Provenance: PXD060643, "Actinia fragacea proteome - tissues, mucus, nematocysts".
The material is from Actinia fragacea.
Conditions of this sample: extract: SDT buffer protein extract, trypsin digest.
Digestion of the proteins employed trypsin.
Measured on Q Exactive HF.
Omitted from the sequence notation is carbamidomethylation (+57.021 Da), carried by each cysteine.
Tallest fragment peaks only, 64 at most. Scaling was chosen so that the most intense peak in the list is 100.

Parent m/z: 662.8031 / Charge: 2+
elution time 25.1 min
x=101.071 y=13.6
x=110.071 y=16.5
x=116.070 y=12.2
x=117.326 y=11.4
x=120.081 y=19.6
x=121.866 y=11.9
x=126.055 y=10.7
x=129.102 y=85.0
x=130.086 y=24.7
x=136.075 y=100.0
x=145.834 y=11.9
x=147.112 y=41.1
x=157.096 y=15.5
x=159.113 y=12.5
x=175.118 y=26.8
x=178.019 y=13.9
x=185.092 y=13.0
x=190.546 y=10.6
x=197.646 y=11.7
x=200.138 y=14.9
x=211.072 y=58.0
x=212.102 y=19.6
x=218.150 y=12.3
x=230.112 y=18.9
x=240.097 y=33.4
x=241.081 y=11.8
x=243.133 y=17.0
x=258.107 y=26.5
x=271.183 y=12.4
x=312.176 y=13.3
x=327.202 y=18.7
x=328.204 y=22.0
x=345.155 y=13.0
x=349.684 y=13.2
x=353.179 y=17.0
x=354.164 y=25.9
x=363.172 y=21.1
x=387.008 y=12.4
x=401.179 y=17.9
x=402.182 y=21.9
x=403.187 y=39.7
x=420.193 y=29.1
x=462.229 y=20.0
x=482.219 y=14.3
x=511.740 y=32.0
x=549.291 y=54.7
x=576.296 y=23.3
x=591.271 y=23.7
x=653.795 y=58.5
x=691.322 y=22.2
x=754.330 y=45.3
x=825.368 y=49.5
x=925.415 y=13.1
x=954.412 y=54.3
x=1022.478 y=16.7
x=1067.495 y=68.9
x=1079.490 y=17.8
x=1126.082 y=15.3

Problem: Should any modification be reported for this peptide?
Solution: No, nothing to report.

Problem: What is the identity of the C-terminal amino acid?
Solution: The residue is arginine (R).

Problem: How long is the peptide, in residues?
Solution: Peptide length = 11 residues.

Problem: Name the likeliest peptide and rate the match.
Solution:
- QEIEAYEAESR	very high, 99%

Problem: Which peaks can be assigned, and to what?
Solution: 175.118 (y1), 462.229 (y4), 591.271 (y5), 754.330 (y6), 825.368 (y7), 954.412 (y8), 1067.495 (y9), 258.107 (b2), 240.097 (b2-H2O), 241.081 (b2-NH3), 353.179 (b3-H2O), 354.164 (b3-NH3), 482.219 (b4-H2O), 101.071 (a1), 230.112 (a2), 653.795 (prec-H2O²⁺), 243.133 (internal EI), 136.075 (imm Y)

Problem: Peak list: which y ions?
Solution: y1, y4, y5, y6, y7, y8 and y9.

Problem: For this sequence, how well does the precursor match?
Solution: Theoretical m/z 662.8044; mass error -2.0 ppm.

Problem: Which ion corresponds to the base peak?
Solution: mz=136.075; ion=imm Y; description=the immonium ion of tyrosine

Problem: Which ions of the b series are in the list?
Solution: b2.